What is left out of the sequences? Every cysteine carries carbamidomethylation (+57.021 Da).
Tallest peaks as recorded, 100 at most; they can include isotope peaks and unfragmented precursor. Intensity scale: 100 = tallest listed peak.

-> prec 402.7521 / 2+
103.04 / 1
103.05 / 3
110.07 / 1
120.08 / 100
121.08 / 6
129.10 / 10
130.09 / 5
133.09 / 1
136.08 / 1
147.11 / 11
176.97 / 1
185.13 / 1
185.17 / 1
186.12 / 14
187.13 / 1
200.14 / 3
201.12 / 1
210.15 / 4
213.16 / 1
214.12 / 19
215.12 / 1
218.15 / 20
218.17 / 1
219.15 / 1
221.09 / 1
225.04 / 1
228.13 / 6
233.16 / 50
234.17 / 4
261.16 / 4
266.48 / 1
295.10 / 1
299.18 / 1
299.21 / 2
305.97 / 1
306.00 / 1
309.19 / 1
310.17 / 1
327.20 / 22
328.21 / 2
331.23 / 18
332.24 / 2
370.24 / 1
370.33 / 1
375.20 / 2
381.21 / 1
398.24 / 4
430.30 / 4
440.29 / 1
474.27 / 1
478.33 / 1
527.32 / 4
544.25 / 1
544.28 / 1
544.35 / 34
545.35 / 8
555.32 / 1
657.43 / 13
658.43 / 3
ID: FINVLAK
Certainty: 0.99
Modified residues: none
Chemical formula: C39H65N9O9
Backbone bonds with an ion: 6 of 6
Protein: Uncharacterized protein (CD630_05890, Q189D4)
Species: Clostridioides difficile
Explained peaks: 120.08 is imm. F; 121.08 is imm. F iso1; 129.10 is y1-H2O; 130.09 is y1-NH3; 147.11 is y1; 185.13 is LA internal; 185.17 is VL-CO internal; 186.12 is NV-CO internal; 187.13 is NV-CO internal iso1; 200.14 is y2-H2O; 201.12 is y2-NH3; 213.16 is VL internal; 214.12 is NV internal; 215.12 is NV internal iso1; 218.15 is y2; 219.15 is y2 iso1; 228.13 is IN internal; 233.16 is a2; 234.17 is a2 iso1; 261.16 is b2; 327.20 is INV internal; 328.21 is INV internal iso1; 331.23 is y3; 332.24 is y3 iso1; 375.20 is b3; 398.24 is NVLA internal; 430.30 is y4; 440.29 is INVL internal; 474.27 is b4; 527.32 is y5-NH3; 544.35 is y5; 545.35 is y5 iso1; 657.43 is y6; 658.43 is y6 iso1

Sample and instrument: organism=Clostridioides difficile 630. Conditions of this sample: strain: 630; material: spores; extract: total spore proteins, urea 8 M. Proteins were proteolysed with trypsin. Which instrument and fragmentation? Q Exactive HF and HCD.